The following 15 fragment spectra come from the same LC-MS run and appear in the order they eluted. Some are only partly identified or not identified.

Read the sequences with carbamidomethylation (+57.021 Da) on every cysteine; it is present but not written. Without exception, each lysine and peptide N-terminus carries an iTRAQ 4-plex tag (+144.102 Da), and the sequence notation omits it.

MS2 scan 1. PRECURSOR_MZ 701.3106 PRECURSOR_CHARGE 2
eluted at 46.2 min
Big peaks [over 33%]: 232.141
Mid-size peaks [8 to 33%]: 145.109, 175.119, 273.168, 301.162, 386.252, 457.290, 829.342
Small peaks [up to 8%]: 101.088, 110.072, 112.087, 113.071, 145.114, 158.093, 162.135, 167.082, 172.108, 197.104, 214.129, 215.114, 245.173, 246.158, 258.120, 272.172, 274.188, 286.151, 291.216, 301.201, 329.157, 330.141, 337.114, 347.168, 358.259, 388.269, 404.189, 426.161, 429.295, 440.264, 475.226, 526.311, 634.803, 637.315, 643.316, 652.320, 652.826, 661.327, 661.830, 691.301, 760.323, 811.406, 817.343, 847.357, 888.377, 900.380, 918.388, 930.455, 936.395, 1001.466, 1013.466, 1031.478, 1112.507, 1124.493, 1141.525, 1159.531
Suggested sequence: QLASS[+79.9663]SEAGDGR (0.60); else QLAS[+79.9663]SSEAGDGR (0.40)
Source protein: Protein HEG homolog 1 (Heg1, E9Q7X6)
Protein positions: 397-408
Protein's organism: Mus musculus
What each peak is (top candidate):
232.14	y2
273.17	b1
145.11	whole tag
457.29	b3
175.12	y1
386.25	b2
475.23	y5
245.17	a1
329.16	y3-H2O
112.09	imm(R-NH3)
215.11	y2-NH3
847.36	y9-H3PO4
347.17	y3
158.09	y1-NH3
918.39	y10-H3PO4
1031.48	y11-H3PO4
691.30	y7
760.32	y8-H3PO4
429.30	a3
652.32	precursor-H3PO4²⁺
440.26	b3-NH3
404.19	y4
330.14	y3-NH3
358.26	a2
526.31	b4-H2O
214.13	y2-H2O

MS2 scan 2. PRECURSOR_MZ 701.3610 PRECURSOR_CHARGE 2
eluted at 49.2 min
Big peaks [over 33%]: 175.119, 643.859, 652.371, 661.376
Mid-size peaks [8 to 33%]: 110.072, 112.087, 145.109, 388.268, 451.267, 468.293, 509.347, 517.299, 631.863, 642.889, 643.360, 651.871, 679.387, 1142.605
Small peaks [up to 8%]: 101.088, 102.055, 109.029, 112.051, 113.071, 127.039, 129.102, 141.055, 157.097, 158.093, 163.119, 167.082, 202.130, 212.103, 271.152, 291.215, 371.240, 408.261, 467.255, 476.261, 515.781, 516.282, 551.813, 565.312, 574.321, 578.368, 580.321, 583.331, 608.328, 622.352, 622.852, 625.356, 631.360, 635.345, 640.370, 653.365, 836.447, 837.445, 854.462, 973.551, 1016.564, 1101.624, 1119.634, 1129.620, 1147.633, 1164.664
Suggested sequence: GS[+79.9663]PTRPNPPVR (0.99)
Calculated monoisotopic mass: 1400.7047 Da
Precursor mass error: +1.9 ppm
Bond coverage: 6 of 10
Source protein: Dihydropyrimidinase-related protein 3 (Dpysl3, Q62188)
Protein positions: 521-531
Protein's organism: Mus musculus
Residues whose order the peaks leave open: P3-R5, P6-N7, P9-V10
What each peak is:
652.37	precursor-H3PO4²⁺
175.12	y1
679.39	y6
112.09	imm(R-NH3)
517.30	y9²⁺
451.27	y4-NH3
145.11	whole tag
468.29	y4
271.15	b2-H3PO4
837.45	b7-H3PO4 isotope
158.09	y1-NH3
836.45	b7-H3PO4
467.26	b8-H3PO4²⁺
1129.62	b10-H3PO4
565.31	y5-NH3
625.36	b5-H3PO4
551.81	y10-H3PO4²⁺
212.10	PN internal
516.28	b9-H3PO4²⁺ isotope
515.78	b9-H3PO4²⁺
371.24	y3
1016.56	y9-NH3
202.13	b1

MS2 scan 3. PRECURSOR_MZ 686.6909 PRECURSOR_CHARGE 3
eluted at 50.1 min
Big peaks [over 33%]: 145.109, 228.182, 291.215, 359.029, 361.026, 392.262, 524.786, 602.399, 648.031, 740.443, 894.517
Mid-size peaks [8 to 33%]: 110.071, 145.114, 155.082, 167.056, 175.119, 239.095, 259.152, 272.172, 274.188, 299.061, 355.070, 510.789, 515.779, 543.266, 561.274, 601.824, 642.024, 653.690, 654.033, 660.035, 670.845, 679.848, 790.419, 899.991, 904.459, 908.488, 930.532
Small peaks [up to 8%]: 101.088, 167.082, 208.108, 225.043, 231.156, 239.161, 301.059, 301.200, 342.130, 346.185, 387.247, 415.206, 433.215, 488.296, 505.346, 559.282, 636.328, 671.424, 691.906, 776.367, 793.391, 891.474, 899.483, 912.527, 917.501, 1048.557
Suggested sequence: NSSQTGGKPGSS[+79.9663]PITK (0.75); else NSSQTGGKPGS[+79.9663]SPITK (0.20)
Source protein: Mediator of RNA polymerase II transcription subunit 1 (Med1, Q925J9)
Protein positions: 1147-1162
Protein's organism: Mus musculus
What each peak is (top candidate):
392.26	y2
602.40	y4
524.79	b8²⁺
291.22	y1
145.11	whole tag
259.15	b1
679.85	b12-H3PO4²⁺
561.27	b4
274.19	y1-NH3
601.82	b10²⁺
515.78	b8-H2O²⁺
543.27	b4-H2O
654.03	precursor-H3PO4³⁺
155.08	PG internal
636.33	b11-H2O²⁺
415.21	b3-H2O
912.53	y8-H3PO4
505.35	y3
387.25	GGK internal
433.22	b3
671.42	y5-H3PO4
346.19	b2
776.37	b7
1048.56	b8
231.16	a1
488.30	TGGK internal

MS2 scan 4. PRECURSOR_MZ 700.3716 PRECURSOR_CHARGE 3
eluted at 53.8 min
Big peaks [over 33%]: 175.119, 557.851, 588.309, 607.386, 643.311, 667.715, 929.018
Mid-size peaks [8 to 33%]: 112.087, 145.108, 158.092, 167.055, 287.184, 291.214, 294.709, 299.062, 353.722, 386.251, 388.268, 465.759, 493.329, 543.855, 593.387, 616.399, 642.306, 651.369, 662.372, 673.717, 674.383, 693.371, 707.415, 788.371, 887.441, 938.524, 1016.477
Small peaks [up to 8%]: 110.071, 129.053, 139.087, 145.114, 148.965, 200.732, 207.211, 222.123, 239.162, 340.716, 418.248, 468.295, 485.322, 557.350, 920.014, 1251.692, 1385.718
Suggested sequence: KAQPKEVMS[+79.9663]PTGSAR (0.90)
Calculated monoisotopic mass: 2098.0971 Da
Precursor mass error: -2.0 ppm
Bond coverage: 6 of 14
Source protein: RNA-binding protein Musashi homolog 1 (Msi1, Q61474)
Protein positions: 183-197
Protein's organism: Mus musculus
Residues whose order the peaks leave open: K1-Q3, P4-K5, M8-S9, P10-A14
What each peak is:
667.72	precursor-H3PO4³⁺
557.85	b6²⁺
175.12	y1
588.31	y6
607.39	b7²⁺
707.42	b9-H3PO4²⁺
493.33	b5²⁺
616.40	b3
693.37	y12-H3PO4²⁺
788.37	y8-H3PO4
112.09	imm(R-NH3)
887.44	y9-H3PO4
145.11	whole tag
1016.48	y10-H3PO4
158.09	y1-NH3

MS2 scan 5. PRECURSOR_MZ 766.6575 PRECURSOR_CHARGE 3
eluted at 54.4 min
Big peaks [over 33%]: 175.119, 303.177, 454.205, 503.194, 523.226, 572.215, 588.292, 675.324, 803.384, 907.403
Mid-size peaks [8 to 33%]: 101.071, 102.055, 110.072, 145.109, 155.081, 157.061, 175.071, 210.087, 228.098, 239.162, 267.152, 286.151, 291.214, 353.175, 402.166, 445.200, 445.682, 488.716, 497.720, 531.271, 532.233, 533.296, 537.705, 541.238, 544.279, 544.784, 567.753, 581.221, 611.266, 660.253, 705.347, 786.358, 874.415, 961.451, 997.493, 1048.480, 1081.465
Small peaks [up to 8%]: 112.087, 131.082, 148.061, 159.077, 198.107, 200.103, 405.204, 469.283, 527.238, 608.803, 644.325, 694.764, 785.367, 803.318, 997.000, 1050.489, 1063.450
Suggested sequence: RYS[+79.9663]GDSDSSASSAQSGPMGAR (0.99)
Calculated monoisotopic mass: 2296.9502 Da
Precursor mass error: +0.2 ppm
Bond coverage: 12 of 20
Source protein: GAS2-like protein 1 (Gas2l1, Q8JZP9)
Protein positions: 350-370
Protein's organism: Mus musculus
Residues whose order the peaks leave open: R1-D5, S8-A10, P17-M18, G19-A20
What each peak is:
675.32	y7
454.21	b7-H3PO4²⁺
588.29	y6
175.12	y1
803.38	y8
503.19	b7²⁺
303.18	y3
907.40	b7-H3PO4
531.27	y5
874.42	y9
786.36	y8-NH3
1048.48	y11
157.06	SS-H2O internal
353.18	b5-H3PO4²⁺
961.45	y10
533.30	b3-H3PO4
145.11	whole tag
497.72	b8-H3PO4²⁺
705.35	b5-H3PO4
101.07	imm(Q)
581.22	b9-H2O²⁺
402.17	b5²⁺
537.71	b8-H2O²⁺
541.24	b9-H3PO4²⁺
660.25	b11-H2O²⁺
267.15	b3-H3PO4²⁺
155.08	GP internal
1081.47	b9-H3PO4
286.15	y3-NH3
175.07	SS internal
445.68	b6²⁺
159.08	SA internal
112.09	imm(R-NH3)
200.10	AQ internal
131.08	SA-CO internal
803.32	b5
785.37	y8-H2O

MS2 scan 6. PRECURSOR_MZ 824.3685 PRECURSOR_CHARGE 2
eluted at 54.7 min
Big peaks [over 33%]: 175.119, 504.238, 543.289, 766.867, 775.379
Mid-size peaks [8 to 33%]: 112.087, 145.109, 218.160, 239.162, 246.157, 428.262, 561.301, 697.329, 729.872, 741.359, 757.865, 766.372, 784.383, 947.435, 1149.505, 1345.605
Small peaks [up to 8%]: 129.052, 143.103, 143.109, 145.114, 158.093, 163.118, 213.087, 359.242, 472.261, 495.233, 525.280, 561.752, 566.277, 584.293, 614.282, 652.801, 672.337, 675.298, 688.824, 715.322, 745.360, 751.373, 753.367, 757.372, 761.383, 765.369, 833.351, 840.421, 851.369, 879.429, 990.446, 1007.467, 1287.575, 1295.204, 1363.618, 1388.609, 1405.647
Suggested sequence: TLS[+79.9663]DESVCSNRR (0.99)
Calculated monoisotopic mass: 1646.7205 Da
Precursor mass error: +1.2 ppm
Bond coverage: 5 of 11
Source protein: Signal-induced proliferation-associated 1-like protein 2 (Sipa1l2, Q80TE4)
Protein positions: 1486-1497
Protein's organism: Mus musculus
Residues whose order the peaks leave open: E5-R11
What each peak is:
175.12	y1
775.38	precursor-H3PO4²⁺
543.29	b4-H3PO4
504.24	y8²⁺
246.16	b1
218.16	a1
112.09	imm(R-NH3)
428.26	b3-H3PO4
145.11	whole tag
990.45	y8-NH3
1007.47	y8
672.34	b5-H3PO4
675.30	y5-NH3
158.09	y1-NH3
561.75	y9²⁺
359.24	b2
495.23	y8-H2O²⁺
652.80	y11-H3PO4²⁺

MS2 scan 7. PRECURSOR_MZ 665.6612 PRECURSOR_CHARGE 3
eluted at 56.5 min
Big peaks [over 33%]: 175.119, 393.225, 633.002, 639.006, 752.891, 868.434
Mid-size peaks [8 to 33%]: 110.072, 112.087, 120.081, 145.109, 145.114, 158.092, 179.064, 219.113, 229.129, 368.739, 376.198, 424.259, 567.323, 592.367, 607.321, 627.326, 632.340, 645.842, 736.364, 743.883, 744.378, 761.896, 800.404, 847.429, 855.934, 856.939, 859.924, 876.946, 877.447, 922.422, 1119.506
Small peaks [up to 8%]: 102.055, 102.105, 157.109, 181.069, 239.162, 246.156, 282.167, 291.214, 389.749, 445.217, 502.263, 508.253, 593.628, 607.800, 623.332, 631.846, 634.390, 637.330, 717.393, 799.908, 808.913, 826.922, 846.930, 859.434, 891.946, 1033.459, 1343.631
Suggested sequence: HALRRS[+79.9663]QGEEVDFAR (0.99)
Calculated monoisotopic mass: 1993.9605 Da
Precursor mass error: +0.6 ppm
Bond coverage: 9 of 14
Source protein: N(G),N(G)-dimethylarginine dimethylaminohydrolase 1 (Ddah1, Q9CWS0)
Protein positions: 28-42
Protein's organism: Mus musculus
Residues whose order the peaks leave open: A2-R5, S6-Q7, G8-E9
What each peak is:
393.23	y3
175.12	y1
633.00	precursor-H3PO4³⁺
752.89	b12-H3PO4²⁺
120.08	imm(F)
145.11	whole tag
736.36	y6
112.09	imm(R-NH3)
158.09	y1-NH3
1119.51	y10-H3PO4
110.07	imm(H)
229.13	y2-NH3
645.84	b10-H3PO4²⁺
922.42	y8
219.11	FA internal
424.26	b6-H3PO4²⁺
376.20	y3-NH3
607.32	y5
1033.46	y9-NH3
389.75	b5²⁺
508.25	y4
246.16	y2
157.11	y1-H2O
102.06	imm(E)
282.17	b1

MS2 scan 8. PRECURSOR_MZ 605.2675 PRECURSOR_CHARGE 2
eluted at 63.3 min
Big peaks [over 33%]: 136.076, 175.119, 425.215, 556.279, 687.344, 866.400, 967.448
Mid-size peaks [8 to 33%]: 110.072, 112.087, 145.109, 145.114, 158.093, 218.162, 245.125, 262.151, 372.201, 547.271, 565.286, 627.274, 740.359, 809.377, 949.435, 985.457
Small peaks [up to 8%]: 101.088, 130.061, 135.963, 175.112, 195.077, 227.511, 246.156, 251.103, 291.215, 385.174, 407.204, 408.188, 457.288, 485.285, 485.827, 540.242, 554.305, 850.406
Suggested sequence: TGS[+79.9663]LSDYSR (0.99)
Calculated monoisotopic mass: 1208.5196 Da
Precursor mass error: +0.7 ppm
Bond coverage: 7 of 8
Source protein: Krueppel-like factor 13 (Klf13, Q9JJZ6)
Protein positions: 267-275
Protein's organism: Mus musculus
Residues whose order the peaks leave open: G2-S3
What each peak is:
425.22	y3
175.12	y1
556.28	precursor-H3PO4²⁺
687.34	b6-H3PO4
136.08	imm(Y)
866.40	y8-H3PO4
158.09	y1-NH3
372.20	b3-H3PO4
245.13	y2-NH3
627.27	y5
218.16	a1
145.11	whole tag
809.38	y7-H3PO4
112.09	imm(R-NH3)
262.15	y2
740.36	y6
485.29	b4-H3PO4
246.16	b1
850.41	b7-H3PO4
408.19	y3-NH3
407.20	y3-H2O
540.24	y4
251.10	YS internal

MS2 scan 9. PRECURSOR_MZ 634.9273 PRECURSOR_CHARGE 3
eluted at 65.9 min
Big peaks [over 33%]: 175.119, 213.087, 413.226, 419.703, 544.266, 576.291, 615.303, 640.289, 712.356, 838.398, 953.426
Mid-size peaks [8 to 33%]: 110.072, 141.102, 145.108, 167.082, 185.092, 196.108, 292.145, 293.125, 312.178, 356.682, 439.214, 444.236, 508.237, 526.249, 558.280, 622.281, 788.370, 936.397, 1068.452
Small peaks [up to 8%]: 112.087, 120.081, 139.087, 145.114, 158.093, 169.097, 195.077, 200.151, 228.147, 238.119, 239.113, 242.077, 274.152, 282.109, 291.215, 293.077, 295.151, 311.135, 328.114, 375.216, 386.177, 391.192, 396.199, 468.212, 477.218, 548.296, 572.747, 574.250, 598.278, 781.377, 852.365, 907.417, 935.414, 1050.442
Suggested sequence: DLTDS[+79.9663]PGGSQS[+79.9663]ELHR (0.40); else DLT[+79.9663]DSPGGSQS[+79.9663]ELHR (0.25); else DLTDS[+79.9663]PGGS[+79.9663]QSELHR (0.15); else DLT[+79.9663]DSPGGS[+79.9663]QSELHR (0.10)
Source protein: Predicted gene, 60204 (Gm60204, A0ABJ3HP68)
Protein positions: 728-742
Protein's organism: Mus musculus
What each peak is (top candidate):
175.12	y1
312.18	y2
110.07	imm(H)
145.11	whole tag
936.40	y7
112.09	imm(R-NH3)
158.09	y1-NH3
1050.44	y9
295.15	y2-NH3
574.25	y10²⁺

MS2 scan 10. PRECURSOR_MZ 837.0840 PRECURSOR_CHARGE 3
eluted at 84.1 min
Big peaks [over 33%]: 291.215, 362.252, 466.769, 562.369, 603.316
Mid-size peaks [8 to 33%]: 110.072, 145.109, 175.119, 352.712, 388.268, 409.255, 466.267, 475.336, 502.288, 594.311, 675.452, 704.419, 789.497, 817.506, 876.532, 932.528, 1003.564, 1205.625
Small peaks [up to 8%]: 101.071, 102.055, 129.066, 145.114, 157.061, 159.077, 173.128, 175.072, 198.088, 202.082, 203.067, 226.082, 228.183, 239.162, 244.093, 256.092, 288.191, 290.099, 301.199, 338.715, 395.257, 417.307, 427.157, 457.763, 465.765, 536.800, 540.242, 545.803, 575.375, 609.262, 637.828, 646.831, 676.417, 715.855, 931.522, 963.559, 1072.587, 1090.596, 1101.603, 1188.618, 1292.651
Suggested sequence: KSAELDASDSSS[+79.9663]SSNLSLAK (0.45); else KSAELDASDSS[+79.9663]SSSNLSLAK (0.40); else KSAELDASDS[+79.9663]SSSSNLSLAK (0.10)
Source protein: MAP/microtubule affinity-regulating kinase 3 (Mark3, Q03141)
Protein positions: 367-386
Protein's organism: Mus musculus
What each peak is (top candidate):
466.77	b6²⁺
291.22	y1
362.25	y2
562.37	y4
603.32	b9²⁺
352.71	b4²⁺
704.42	b4
502.29	b7²⁺
475.34	y3
932.53	b6
675.45	y5
145.11	whole tag
409.26	b5²⁺
789.50	y6
817.51	b5
1003.56	b7
876.53	y7
1205.63	b9
594.31	b9-H2O²⁺
203.07	SD internal
646.83	b10²⁺
175.07	SS internal
288.19	b3²⁺
545.80	b8²⁺
457.76	b6-H2O²⁺
637.83	b10-H2O²⁺
536.80	b8-H2O²⁺
157.06	SS-H2O internal
417.31	b1
159.08	SA internal
575.38	b3
1090.60	b8
290.10	SDS internal
102.06	imm(E)
1292.65	b10
963.56	y8
1072.59	b8-H2O
202.08	SN internal

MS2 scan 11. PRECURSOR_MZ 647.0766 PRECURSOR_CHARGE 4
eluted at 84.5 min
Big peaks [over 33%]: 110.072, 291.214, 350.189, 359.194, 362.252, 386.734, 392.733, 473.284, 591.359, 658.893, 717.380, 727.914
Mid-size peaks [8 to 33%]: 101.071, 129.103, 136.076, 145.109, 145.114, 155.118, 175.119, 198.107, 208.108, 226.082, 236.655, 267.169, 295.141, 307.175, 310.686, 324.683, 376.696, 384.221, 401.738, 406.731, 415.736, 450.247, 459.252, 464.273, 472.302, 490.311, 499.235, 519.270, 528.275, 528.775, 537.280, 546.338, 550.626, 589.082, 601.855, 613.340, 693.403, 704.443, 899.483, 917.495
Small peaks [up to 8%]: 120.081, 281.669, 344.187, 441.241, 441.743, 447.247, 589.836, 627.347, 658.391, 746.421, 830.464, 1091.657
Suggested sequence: RYPSS[+79.9663]ISSS[+79.9663]PQKDLTQAK (0.90)
Calculated monoisotopic mass: 2584.2665 Da
Precursor mass error: +4.2 ppm
Bond coverage: 9 of 17
Residues whose order the peaks leave open: R1-Y2, P3-S4, S5-S9, P10-Q11, K12-D13
What each peak is:
359.19	b5-H3PO4²⁺
658.89	y9²⁺
291.21	y1
362.25	y2
717.38	b5-H3PO4
591.36	y4
473.28	y3-NH3
145.11	whole tag
415.74	b6-H3PO4²⁺
459.25	b7-H3PO4²⁺
704.44	y5
546.34	y7²⁺
101.07	imm(Q)
693.40	y10-H3PO4²⁺
136.08	imm(Y)
472.30	y3-H2O
613.34	PQKD internal
324.68	b4²⁺
499.24	b7-H2O²⁺
917.50	b7-H3PO4
601.86	y8-NH3²⁺
464.27	b2
490.31	y3
1091.66	y7
447.25	b2-NH3
830.46	b6-H3PO4

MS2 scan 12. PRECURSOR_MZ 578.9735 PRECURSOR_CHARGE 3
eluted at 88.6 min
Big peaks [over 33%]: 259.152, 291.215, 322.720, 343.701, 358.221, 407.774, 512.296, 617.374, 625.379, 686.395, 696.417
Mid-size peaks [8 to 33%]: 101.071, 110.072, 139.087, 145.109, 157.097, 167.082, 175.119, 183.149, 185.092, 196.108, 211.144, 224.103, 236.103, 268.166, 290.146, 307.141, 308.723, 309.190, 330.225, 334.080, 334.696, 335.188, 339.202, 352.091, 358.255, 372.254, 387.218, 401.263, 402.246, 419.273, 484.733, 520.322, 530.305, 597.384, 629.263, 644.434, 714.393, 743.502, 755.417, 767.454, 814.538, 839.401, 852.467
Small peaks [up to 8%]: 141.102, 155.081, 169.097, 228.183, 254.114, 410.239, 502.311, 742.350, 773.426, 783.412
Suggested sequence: NVPGLAAPSS[+79.9663]PTQK (0.95)
Calculated monoisotopic mass: 1733.8957 Da
Precursor mass error: +1.7 ppm
Bond coverage: 10 of 13
Source protein: Serine/threonine-protein phosphatase 6 regulatory subunit 2 (Ppp6r2, Q8R3Q2)
Protein positions: 661-674
Protein's organism: Mus musculus
Residues whose order the peaks leave open: P3-G4, P8-S10
What each peak is:
358.22	b2
343.70	y5-H3PO4²⁺
625.38	b5
512.30	b4
696.42	b6
259.15	b1
291.22	y1
617.37	y4
686.40	y5-H3PO4
402.25	y2-NH3
597.38	a5
419.27	y2
520.32	y3
330.23	a2
145.11	whole tag
185.09	PS internal
101.07	imm(Q)
167.08	PS-H2O internal
401.26	y2-H2O
352.09	PSS[+79.9663] internal
484.73	y7²⁺
157.10	PS-CO internal
339.20	PGLA internal
334.08	PSS[+79.9663]-H2O internal
767.45	b7
309.19	y4²⁺
387.22	y6-H3PO4²⁺
268.17	PGL internal
141.10	AP-CO internal
773.43	y6-H3PO4
502.31	y3-H2O
169.10	AP internal
410.24	PGLAA internal
155.08	PG internal

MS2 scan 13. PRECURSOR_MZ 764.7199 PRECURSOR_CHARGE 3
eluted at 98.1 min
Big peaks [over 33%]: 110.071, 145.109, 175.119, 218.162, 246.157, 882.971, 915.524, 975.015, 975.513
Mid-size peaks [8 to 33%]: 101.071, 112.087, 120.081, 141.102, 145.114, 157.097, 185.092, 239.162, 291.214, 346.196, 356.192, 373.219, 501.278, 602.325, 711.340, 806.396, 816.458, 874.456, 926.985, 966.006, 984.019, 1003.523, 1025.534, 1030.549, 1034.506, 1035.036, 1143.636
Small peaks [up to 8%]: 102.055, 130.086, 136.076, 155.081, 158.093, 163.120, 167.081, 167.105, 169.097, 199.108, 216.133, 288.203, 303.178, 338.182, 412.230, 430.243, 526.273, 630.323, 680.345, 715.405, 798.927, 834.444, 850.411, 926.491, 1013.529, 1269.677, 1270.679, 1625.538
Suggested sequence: TPSPAGGGRGS[+79.9663]LDVTLTQPTR (0.99)
Calculated monoisotopic mass: 2291.1393 Da
Precursor mass error: -0.6 ppm
Bond coverage: 11 of 20
Source protein: Pleckstrin homology domain-containing family H member 3 (Plekhh3, Q8VCE9)
Protein positions: 46-66
Protein's organism: Mus musculus
Residues whose order the peaks leave open: P2-S3, P4-S11, P19-T20
What each peak is:
218.16	a1
975.51	y20-H3PO4²⁺ isotope
145.11	whole tag
975.02	y20-H3PO4²⁺
246.16	b1
175.12	y1
915.52	y8
882.97	y18-H3PO4²⁺
356.19	y3-NH3
373.22	y3
602.33	y5
157.10	PS-CO internal
1030.55	y9
816.46	y7
185.09	PS internal
1143.64	y10
101.07	imm(Q)
501.28	y4
112.09	imm(R-NH3)
141.10	PA-CO internal
715.41	y6
199.11	PT internal
798.93	y16-H3PO4²⁺
1270.68	y12-H3PO4 isotope
430.24	b3
412.23	b3-H2O
926.49	y19-H3PO4²⁺
167.08	PS-H2O internal
526.27	b11-H3PO4²⁺
1013.53	y9-NH3
834.44	y17-H3PO4²⁺
1269.68	y12-H3PO4
158.09	y1-NH3
169.10	PA internal

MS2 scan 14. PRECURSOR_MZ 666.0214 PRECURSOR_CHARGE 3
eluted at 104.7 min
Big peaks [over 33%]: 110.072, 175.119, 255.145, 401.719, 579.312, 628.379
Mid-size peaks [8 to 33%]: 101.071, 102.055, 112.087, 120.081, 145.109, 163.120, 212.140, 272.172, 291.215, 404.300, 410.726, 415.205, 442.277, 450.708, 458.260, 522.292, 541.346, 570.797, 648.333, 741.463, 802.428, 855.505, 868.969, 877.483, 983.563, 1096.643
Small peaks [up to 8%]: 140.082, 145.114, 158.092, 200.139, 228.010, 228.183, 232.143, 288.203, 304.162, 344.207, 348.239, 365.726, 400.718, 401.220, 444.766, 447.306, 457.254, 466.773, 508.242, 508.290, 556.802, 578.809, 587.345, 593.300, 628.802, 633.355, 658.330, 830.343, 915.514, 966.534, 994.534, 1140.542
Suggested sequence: SNS[+79.9663]KDIQNLSVGLPR (0.85); else S[+79.9663]NSKDIQNLSVGLPR (0.10)
Calculated monoisotopic mass: 1995.0394 Da
Precursor mass error: +1.5 ppm
Bond coverage: 10 of 14
Source protein: Cyclin-dependent kinase-like 5 (Cdkl5, Q3UTQ8)
Protein positions: 341-355
Protein's organism: Mus musculus
Residues whose order the peaks leave open: N2-D5, G12-L13
What each peak is (top candidate):
401.72	b5-H3PO4²⁺
628.38	y6
255.15	y2-NH3
579.31	b8-H3PO4²⁺
175.12	y1
442.28	y4
855.51	y8
541.35	y5
450.71	b5²⁺
522.29	b7-H3PO4²⁺
272.17	y2
145.11	whole tag
741.46	y7
1096.64	y10
802.43	b5-H3PO4
983.56	y9
112.09	imm(R-NH3)
415.21	b3-H3PO4
101.07	imm(Q)
458.26	b6-H3PO4²⁺
915.51	b6-H3PO4
344.21	b4-H3PO4²⁺
966.53	y9-NH3
158.09	y1-NH3
232.14	b1

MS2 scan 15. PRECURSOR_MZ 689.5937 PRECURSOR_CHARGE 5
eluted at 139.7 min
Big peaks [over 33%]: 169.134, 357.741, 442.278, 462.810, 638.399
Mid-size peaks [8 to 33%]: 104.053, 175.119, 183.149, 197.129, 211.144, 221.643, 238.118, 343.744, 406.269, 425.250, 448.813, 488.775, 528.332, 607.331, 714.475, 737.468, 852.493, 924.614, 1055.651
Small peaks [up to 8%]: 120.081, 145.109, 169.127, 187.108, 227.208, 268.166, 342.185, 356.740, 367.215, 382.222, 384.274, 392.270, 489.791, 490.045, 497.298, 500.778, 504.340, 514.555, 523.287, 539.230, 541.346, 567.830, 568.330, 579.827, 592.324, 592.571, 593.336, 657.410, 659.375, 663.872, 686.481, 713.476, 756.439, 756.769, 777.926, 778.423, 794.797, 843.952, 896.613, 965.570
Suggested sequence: SKPIPIMPAS[+79.9663]PQKGHAVNLLDVPVPVAR (0.90)
Calculated monoisotopic mass: 3442.9253 Da
Precursor mass error: +2.0 ppm
Bond coverage: 12 of 27
Source protein: Dynamin-1-like protein (Dnm1l, Q8K1M6)
Protein positions: 607-634
Protein's organism: Mus musculus
Residues whose order the peaks leave open: S1-K2, P3-I4, P8-L19, P25-A27
What each peak is:
638.40	y6
357.74	b4²⁺
442.28	y4
462.81	b6²⁺
169.13	VP-CO internal
714.48	b4
852.49	y8
406.27	b5²⁺
924.61	b6
737.47	y7
183.15	PI-CO internal
211.14	PI internal
197.13	VP internal
175.12	y1
425.25	y4-NH3
528.33	b7²⁺
221.64	y4²⁺
1055.65	b7
104.05	imm(M)
268.17	PVA internal
965.57	y9
342.19	PIM internal
504.34	b2
686.48	a4
541.35	y5
896.61	a6
145.11	whole tag

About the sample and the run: Organism(s): Mus musculus. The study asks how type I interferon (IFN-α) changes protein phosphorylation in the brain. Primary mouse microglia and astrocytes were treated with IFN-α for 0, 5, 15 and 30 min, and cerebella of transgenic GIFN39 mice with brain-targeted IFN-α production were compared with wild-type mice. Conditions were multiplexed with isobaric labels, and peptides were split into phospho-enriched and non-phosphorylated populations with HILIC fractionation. Sample details: material: primary astrocytes; extract: singly phosphorylated peptides; fraction: 2. Enzyme used for proteolysis: trypsin. Run on Q Exactive.